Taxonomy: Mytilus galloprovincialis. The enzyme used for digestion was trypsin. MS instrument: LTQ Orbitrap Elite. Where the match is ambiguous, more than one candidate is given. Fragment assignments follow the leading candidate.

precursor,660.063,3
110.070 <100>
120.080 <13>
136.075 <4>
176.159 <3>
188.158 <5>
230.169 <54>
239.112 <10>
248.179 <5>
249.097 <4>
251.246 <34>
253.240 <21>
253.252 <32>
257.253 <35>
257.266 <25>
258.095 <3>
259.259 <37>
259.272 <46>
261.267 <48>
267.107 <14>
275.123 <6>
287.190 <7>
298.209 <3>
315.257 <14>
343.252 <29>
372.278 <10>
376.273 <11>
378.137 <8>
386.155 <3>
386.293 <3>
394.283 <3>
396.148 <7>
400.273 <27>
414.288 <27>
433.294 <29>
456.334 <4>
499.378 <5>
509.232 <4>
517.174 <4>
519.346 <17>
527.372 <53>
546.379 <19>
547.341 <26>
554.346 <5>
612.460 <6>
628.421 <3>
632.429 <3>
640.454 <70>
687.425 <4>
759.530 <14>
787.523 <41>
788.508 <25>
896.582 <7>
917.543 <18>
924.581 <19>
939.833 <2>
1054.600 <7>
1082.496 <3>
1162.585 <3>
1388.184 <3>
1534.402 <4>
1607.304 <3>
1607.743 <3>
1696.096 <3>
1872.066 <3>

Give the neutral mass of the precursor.
That works out to 1977.167 Da: (m/z − 1.00728) × 3.

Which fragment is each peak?
376.273 y1 +K(tmt)
433.294 y2 +G
546.379 y3 +L
788.508 y5 +EL
917.543 y6 +E
1054.600 y7 +H
343.252 b1 +(tmt)-I
414.288 b2 +A
527.372 b3 +L
640.454 b4 +L
787.523 b5 +F
924.581 b6 +H
315.257 a1
386.293 a2
499.378 a3
612.460 a4
759.530 a5
896.582 a6
239.112 HE-28 internal
249.097 HE-18 internal
267.107 HE internal
275.123 HH internal
298.209 ALL internal
378.137 HEE-18 internal
396.148 HEE internal
509.232 HEEL internal
110.070 immonium H
120.080 immonium F
230.169 intact tag

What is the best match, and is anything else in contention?
1. (tmt)-IALLFHHEELLGK(tmt) (prob. 0.99)

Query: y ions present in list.
y1, y2, y3, y5, y6 and y7.

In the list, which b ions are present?
b1, b2, b3, b4, b5 and b6.

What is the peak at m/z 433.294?
Ion y2 is the peak at m/z 433.294: the last 2 residues (GK), charge 1+.